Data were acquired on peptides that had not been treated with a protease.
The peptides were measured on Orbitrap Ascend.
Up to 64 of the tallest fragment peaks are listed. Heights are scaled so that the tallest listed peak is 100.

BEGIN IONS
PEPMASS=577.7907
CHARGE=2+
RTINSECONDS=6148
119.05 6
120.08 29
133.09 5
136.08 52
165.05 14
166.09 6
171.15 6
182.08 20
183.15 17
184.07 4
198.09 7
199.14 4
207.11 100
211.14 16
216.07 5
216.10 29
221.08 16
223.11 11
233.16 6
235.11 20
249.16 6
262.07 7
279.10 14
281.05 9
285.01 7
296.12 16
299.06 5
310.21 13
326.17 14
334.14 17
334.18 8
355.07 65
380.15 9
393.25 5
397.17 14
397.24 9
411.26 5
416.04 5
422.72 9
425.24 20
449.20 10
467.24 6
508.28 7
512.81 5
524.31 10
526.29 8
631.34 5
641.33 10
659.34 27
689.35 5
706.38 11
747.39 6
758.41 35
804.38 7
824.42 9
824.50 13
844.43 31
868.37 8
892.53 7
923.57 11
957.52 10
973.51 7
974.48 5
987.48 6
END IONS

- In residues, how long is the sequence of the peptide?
  Residues: 10.

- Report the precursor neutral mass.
  The value is 1153.567 Da, the product of (m/z − 1.00728) and 2.

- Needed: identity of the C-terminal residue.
  Tyrosine [Y].

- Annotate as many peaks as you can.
  y1 +Y: 182.08
y2 +N: 296.12
y3 +T: 397.17
y6 +PLV: 706.38
b2 +SF: 235.11
b3 +V: 334.18
b4 +D: 449.20
b6 +PL: 659.34
b7 +V: 758.41
b9 +TN: 973.51
y2-NH3: 279.10
y3-NH3: 380.15
y6-NH3: 689.35
y7-NH3: 804.38
b6-H2O: 641.33
a2: 207.11
internal PL-CO: 183.15
internal TN-H2O: 198.09
internal PL: 211.14
internal TN: 216.10
internal PLV: 310.21
internal DPL: 326.17
internal PLVT: 411.26
internal VDPL: 425.24
F immonium: 120.08
Y immonium: 136.08

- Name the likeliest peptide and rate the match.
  {"SFVDPLVTNY": "very strong"}

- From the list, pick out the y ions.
  y1, y2, y3 and y6.

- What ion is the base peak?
  Peak at m/z 207.11, assigned a2: the first 2 residues (SF), charge 1+, minus CO.

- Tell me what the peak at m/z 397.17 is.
  m/z 397.17 is labelled y3, which refers to the last 3 residues (TNY), charge 1+.